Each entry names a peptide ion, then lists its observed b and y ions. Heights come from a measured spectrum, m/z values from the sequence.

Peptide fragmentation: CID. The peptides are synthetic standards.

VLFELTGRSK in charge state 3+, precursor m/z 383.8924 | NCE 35
[213.160,90] (b(2))
[331.203,10] (y(6)++)
[395.725,20] (y(7)++)
[469.259,999] (y(8)++)
[525.801,160] (y(9)++)

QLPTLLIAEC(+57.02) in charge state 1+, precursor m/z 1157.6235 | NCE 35
[492.212,100] (y(4))
[553.334,110] (b(5))
[605.296,70] (y(5))
[666.419,310] (b(6))
[718.380,30] (y(6))
[779.503,879] (b(7))
[850.540,470] (b(8))
[916.481,849] (y(8))
[979.582,999] (b(9))

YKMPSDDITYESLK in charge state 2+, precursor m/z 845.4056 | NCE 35
[292.166,110] (b(2))
[347.229,20] (y(3))
[423.206,250] (b(3))
[476.271,10] (y(4))
[634.306,60] (y(11)++)
[639.335,20] (y(5))
[699.826,230] (y(12)++)
[722.318,60] (b(6))
[740.383,50] (y(6))
[763.874,60] (y(13)++)
[837.345,10] (b(7))
[853.467,40] (y(7))
[950.429,20] (b(8))
[968.494,100] (y(8))
[1083.520,20] (y(9))
[1170.552,50] (y(10))
[1214.540,10] (b(10))
[1267.605,999] (y(11))
[1343.582,30] (b(11))
[1398.646,380] (y(12))
[1543.698,20] (b(13))

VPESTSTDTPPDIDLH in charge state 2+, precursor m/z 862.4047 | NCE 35
[269.161,40] (y(2))
[326.171,30] (b(3))
[384.188,60] (y(3))
[413.203,20] (b(4))
[497.272,100] (y(4))
[514.251,30] (b(5))
[601.283,20] (b(6))
[612.299,20] (y(5))
[656.307,30] (y(12)++)
[699.823,20] (y(13)++)
[702.330,20] (b(7))
[709.352,100] (y(6))
[764.344,20] (y(14)++)
[806.404,999] (y(7))
[812.870,320] (y(15)++)
[817.357,330] (b(8))
[907.452,360] (y(8))
[918.405,270] (b(9))
[1015.458,20] (b(10))
[1022.479,150] (y(9))
[1123.527,140] (y(10))
[1210.559,170] (y(11))
[1227.538,120] (b(12))
[1311.606,60] (y(12))
[1340.622,60] (b(13))
[1398.638,80] (y(13))
[1455.649,120] (b(14))
[1527.681,20] (y(14))
[1568.733,130] (b(15))

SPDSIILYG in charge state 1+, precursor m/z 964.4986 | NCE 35
[300.119,10] (b(3))
[387.151,10] (b(4))
[465.271,20] (y(4))
[500.235,60] (b(5))
[578.355,30] (y(5))
[613.319,280] (b(6))
[665.387,20] (y(6))
[726.403,519] (b(7))
[780.414,30] (y(7))
[877.467,40] (y(8))
[889.467,999] (b(8))

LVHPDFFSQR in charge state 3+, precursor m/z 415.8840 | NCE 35
[175.119,30] (y(1))
[195.608,80] (y(3)++)
[213.160,80] (b(2))
[269.143,190] (y(4)++)
[281.653,90] (b(5)++)
[303.178,130] (y(2))
[342.677,40] (y(5)++)
[350.219,130] (b(3))
[355.187,90] (b(6)++)
[390.210,999] (y(3))
[400.190,20] (y(6)++)
[428.721,260] (b(7)++)
[448.717,140] (y(7)++)
[472.237,100] (b(8)++)
[517.246,100] (y(8)++)
[536.267,20] (b(9)++)
[537.278,200] (y(4))
[562.298,110] (b(5))
[566.780,110] (y(9)++)
[684.346,30] (y(5))
[709.367,390] (b(6))
[856.435,50] (b(7))

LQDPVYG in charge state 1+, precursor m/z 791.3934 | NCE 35
[239.103,20] (y(2))
[357.177,40] (b(3))
[435.224,300] (y(4))
[550.251,250] (y(5))
[553.298,240] (b(5))
[678.309,10] (y(6))
[716.361,999] (b(6))

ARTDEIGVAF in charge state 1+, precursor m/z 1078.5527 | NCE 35
[329.193,30] (b(3))
[444.220,999] (b(4))
[573.263,420] (b(5))
[635.340,10] (y(6))
[686.347,110] (b(6))
[743.368,230] (b(7))
[750.367,40] (y(7))
[842.437,370] (b(8))
[851.415,10] (y(8))
[913.474,679] (b(9))
[1007.516,30] (y(9))

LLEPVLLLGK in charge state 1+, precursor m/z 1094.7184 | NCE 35
[317.218,20] (y(3))
[356.218,50] (b(3))
[430.302,170] (y(4))
[453.271,80] (b(4))
[543.386,240] (y(5))
[552.339,190] (b(5))
[642.455,20] (y(6))
[665.423,599] (b(6))
[739.508,969] (y(7))
[778.507,999] (b(7))
[868.550,150] (y(8))
[891.591,539] (b(8))
[948.613,180] (b(9))
[981.634,20] (y(9))

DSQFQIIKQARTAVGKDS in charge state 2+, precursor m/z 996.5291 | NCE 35
[331.125,20] (b(3))
[406.193,40] (y(4))
[478.193,50] (b(4))
[505.262,30] (y(5))
[576.299,20] (y(6))
[606.252,30] (b(5))
[677.346,30] (y(7))
[719.336,100] (b(6))
[744.402,20] (b(13)++)
[757.936,20] (y(14)++)
[793.936,70] (b(14)++)
[822.447,40] (b(15)++)
[831.470,90] (y(15)++)
[832.420,60] (b(7))
[833.448,120] (y(8))
[886.494,559] (b(16)++)
[895.500,70] (y(16)++)
[904.485,160] (y(9))
[939.016,699] (y(17)++)
[944.008,999] (b(17)++)
[960.515,30] (b(8))
[1032.543,160] (y(10))
[1088.573,50] (b(9))
[1159.611,40] (b(10))
[1160.638,260] (y(11))
[1273.722,210] (y(12))
[1315.712,50] (b(11))
[1386.806,90] (y(13))
[1416.759,20] (b(12))
[1487.797,40] (b(13))
[1514.865,30] (y(14))
[1586.865,80] (b(14))
[1643.886,20] (b(15))
[1661.933,10] (y(15))

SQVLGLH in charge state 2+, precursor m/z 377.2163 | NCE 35
[156.077,30] (y(1))
[216.098,639] (b(2))
[315.166,260] (b(3))
[326.182,160] (y(3))
[333.700,20] (y(6)++)
[428.250,80] (b(4))
[439.266,420] (y(4))
[538.335,999] (y(5))

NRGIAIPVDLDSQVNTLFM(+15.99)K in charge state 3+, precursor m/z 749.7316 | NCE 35
[294.148,130] (y(2))
[313.193,20] (b(6)++)
[361.719,40] (b(7)++)
[411.253,20] (b(8)++)
[441.217,749] (y(3))
[468.767,50] (b(9)++)
[498.763,20] (y(8)++)
[512.294,60] (b(5))
[525.309,110] (b(10)++)
[542.279,100] (y(9)++)
[554.301,240] (y(4))
[582.822,80] (b(11)++)
[599.792,60] (y(10)++)
[625.378,949] (b(6))
[626.338,460] (b(12)++)
[655.348,220] (y(5))
[656.334,160] (y(11)++)
[690.367,410] (b(13)++)
[713.848,30] (y(12)++)
[722.431,110] (b(7))
[739.902,819] (b(14)++)
[769.391,729] (y(6))
[796.923,260] (b(15)++)
[811.908,519] (y(14)++)
[821.499,90] (b(8))
[847.447,480] (b(16)++)
[868.460,430] (y(7))
[903.969,999] (y(16)++)
[936.526,140] (b(9))
[960.511,10] (y(17)++)
[977.523,350] (b(18)++)
[996.518,80] (y(8))
[1049.610,60] (b(10))
[1051.041,410] (b(19)++)
[1067.072,30] (y(19)++)
[1083.550,130] (y(9))
[1164.637,80] (b(11))
[1198.577,110] (y(10))
[1251.669,30] (b(12))
[1311.661,10] (y(11))

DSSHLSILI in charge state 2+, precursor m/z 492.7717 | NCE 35
[245.186,190] (y(2))
[358.270,20] (y(3))
[370.682,10] (b(7)++)
[427.157,759] (b(4))
[435.258,10] (y(8)++)
[540.241,20] (b(5))
[627.273,50] (b(6))
[740.357,350] (b(7))
[782.477,10] (y(7))
[853.441,999] (b(8))

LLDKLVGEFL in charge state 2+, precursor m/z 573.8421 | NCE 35
[227.175,160] (b(2))
[279.170,839] (y(2))
[341.729,20] (b(6)++)
[342.202,80] (b(3))
[403.245,50] (y(7)++)
[434.761,20] (b(8)++)
[460.758,60] (y(8)++)
[465.234,310] (y(4))
[470.297,70] (b(4))
[508.295,360] (b(9)++)
[517.300,130] (y(9)++)
[564.303,569] (y(5))
[583.381,70] (b(5))
[677.387,100] (y(6))
[682.450,999] (b(6))
[739.471,150] (b(7))
[805.482,70] (y(7))
[868.514,709] (b(8))
[920.509,589] (y(8))
[1015.582,170] (b(9))
[1033.593,30] (y(9))